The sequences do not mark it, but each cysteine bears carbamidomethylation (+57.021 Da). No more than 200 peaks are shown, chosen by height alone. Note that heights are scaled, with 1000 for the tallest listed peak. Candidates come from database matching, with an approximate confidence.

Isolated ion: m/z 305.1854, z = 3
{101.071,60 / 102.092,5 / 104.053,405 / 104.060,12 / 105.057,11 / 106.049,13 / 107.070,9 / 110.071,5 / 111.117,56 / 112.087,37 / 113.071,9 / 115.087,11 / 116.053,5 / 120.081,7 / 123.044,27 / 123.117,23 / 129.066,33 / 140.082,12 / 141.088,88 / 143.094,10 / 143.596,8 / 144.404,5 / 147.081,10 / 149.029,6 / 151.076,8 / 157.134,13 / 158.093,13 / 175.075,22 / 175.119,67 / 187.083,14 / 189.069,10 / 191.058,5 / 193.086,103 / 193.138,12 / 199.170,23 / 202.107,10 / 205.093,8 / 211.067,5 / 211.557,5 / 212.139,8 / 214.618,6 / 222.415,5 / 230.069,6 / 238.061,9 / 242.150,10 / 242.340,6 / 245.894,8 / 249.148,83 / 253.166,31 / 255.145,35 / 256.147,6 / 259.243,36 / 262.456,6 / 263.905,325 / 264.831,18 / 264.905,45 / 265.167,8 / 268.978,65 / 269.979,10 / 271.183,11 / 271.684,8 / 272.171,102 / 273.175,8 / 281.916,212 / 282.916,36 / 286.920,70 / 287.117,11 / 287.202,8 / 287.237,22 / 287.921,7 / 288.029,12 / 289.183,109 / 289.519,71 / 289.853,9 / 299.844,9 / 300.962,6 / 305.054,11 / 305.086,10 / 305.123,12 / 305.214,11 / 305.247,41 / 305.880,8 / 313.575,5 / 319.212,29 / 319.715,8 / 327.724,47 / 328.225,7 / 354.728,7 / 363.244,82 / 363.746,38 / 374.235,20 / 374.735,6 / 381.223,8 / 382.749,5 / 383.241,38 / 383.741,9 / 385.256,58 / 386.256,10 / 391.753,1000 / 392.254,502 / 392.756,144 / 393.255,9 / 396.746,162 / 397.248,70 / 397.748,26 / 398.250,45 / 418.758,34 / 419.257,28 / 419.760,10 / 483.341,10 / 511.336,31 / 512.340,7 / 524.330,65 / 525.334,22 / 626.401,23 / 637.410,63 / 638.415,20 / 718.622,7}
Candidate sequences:
- MGALRIPR (99%)
Calculated mass: 912.5327 Da; Precursor error: +1.8 ppm; Explained intensity: 56%; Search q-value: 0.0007; Taxon: Mus musculus; Observed mass: 912.534 Da; Order not fixed by the main ion series: none
Peaks accounted for: 101.071 = GA-CO internal, 104.053 = Imm-M, 105.057 = Imm-M isotope, 112.087 = Imm-R-NH3, 129.066 = GA internal, 158.093 = y1-NH3+, 175.119 = y1+, 189.069 = b2+, 242.150 = GAL internal, 255.145 = y2-NH3+, 256.147 = y2-NH3+ isotope, 271.183 = y4++, 271.684 = y4++ isotope, 272.171 = y2+, 273.175 = y2+ isotope, 319.212 = y5-NH3++, 319.715 = y5-NH3++ isotope, 327.724 = y5++, 328.225 = y5++ isotope, 354.728 = y6-NH3++, 363.244 = y6++, 363.746 = y6++ isotope, 383.241 = y7-NH3++, 383.741 = y7-NH3++ isotope, 385.256 = y3+, 386.256 = y3+ isotope, 391.753 = y7++, 392.254 = y7++ isotope, 392.756 = y7++ 2nd isotope, 393.255 = y7++ 3rd isotope, 398.250 = GALR internal, 524.330 = y4-NH3+, 525.334 = y4-NH3+ isotope, 637.410 = y5-NH3+, 638.415 = y5-NH3+ isotope

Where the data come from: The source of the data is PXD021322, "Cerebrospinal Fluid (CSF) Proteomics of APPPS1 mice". The sample material stems from Mus musculus. The study explores proteome changes in the cerebrospinal fluid of APPPS1 transgenic mice, a model of β-amyloidosis, across age and disease. The aim is to relate cerebrospinal fluid protein changes to disease-state microglia signatures. Conditions of this sample: material: cerebrospinal fluid; time: adult. Digestion protease: trypsin. Mass spectrometer Q Exactive, fragmentation HCD.